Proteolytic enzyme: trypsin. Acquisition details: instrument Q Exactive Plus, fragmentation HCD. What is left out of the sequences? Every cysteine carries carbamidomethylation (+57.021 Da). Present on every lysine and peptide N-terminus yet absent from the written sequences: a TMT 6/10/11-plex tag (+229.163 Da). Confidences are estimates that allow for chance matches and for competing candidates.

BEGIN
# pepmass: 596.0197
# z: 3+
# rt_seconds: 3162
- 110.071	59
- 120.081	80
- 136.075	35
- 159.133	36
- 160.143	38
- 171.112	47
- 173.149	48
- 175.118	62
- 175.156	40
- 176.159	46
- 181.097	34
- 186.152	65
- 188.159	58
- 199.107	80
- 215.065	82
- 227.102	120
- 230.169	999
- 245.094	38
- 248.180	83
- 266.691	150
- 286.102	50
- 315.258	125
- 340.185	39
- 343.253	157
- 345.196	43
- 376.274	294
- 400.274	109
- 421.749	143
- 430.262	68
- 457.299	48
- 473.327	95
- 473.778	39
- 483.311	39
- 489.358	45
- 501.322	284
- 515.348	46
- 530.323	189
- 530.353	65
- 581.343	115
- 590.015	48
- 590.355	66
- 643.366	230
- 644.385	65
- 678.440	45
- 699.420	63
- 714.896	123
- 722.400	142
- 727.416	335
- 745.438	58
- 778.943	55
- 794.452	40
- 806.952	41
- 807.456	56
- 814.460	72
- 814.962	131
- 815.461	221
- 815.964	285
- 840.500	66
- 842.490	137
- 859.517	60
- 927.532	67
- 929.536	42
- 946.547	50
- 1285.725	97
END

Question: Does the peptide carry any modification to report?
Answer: No.

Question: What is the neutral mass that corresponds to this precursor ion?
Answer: A neutral mass of 1785.037 Da follows from (m/z − 1.00728) × 3.

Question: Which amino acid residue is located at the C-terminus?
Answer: K, lysine.

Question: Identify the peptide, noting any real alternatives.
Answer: LGTPELSPTERK (prob. 99%)

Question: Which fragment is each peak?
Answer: 230.169 (cleaved tag); 727.416 (b5); 376.274 (y1); 501.322 (b3); 643.366 (y9^2); 530.323 (y7^2); 343.253 (b1); 266.691 (y2^2); 421.749 (y5-NH3^2); 722.400 (y11^2); 842.490 (y5-NH3); 315.258 (a1); 227.102 (int(PE)); 400.274 (b2); 1285.725 (y9); 473.327 (a3); 199.107 (int(TP)); 430.262 (y5^2); 927.532 (b7); 590.355 (precursor-H2O^3 M+1); 840.500 (b6); 644.385 (y3-NH3); 699.420 (a5); 859.517 (y5); 745.438 (y4-NH3); 946.547 (y6); 590.015 (precursor-H2O^3); 171.112 (int(TP-CO)); 515.348 (y2-NH3); 483.311 (b3-H2O); 473.778 (y6^2); 340.185 (int(PEL)); 181.097 (int(TP-H2O))